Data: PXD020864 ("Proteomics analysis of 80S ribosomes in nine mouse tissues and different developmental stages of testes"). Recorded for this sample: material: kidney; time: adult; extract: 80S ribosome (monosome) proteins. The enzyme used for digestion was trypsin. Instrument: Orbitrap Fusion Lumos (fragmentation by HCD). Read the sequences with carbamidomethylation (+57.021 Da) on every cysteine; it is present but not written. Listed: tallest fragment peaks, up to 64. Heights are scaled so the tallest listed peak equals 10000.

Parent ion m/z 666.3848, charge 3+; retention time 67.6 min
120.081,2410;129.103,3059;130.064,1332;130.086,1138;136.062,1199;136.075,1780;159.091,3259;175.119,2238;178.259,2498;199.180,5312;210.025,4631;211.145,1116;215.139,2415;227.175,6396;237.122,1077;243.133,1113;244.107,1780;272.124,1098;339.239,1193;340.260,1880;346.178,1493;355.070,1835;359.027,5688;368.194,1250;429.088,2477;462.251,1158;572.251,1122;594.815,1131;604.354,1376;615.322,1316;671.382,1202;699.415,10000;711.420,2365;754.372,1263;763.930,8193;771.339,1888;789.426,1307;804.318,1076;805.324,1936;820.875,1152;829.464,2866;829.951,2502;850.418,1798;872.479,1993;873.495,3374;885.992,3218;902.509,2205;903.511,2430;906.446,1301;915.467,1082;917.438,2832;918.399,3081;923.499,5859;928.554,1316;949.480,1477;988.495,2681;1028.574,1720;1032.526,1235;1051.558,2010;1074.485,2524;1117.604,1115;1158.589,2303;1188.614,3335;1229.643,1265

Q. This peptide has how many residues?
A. Its length is 16 residues.

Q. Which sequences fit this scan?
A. LLLMPLKHQPDFIYLR (prob. 99%)

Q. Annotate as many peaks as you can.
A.
mz,ion
175.119,y1
711.420,y5
923.499,y7
462.251,y7^2
1051.558,y8
1188.614,y9
594.815,y9^2
763.930,y12^2
885.992,y14^2
227.175,b2
340.260,b3
903.511,b15-17^2
199.180,a2
339.239,PLK internal
604.354,PLKHQ internal
120.081,immonium F
136.075,immonium Y

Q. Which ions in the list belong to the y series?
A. y1, y5, y7, y8, y9, y12 and y14.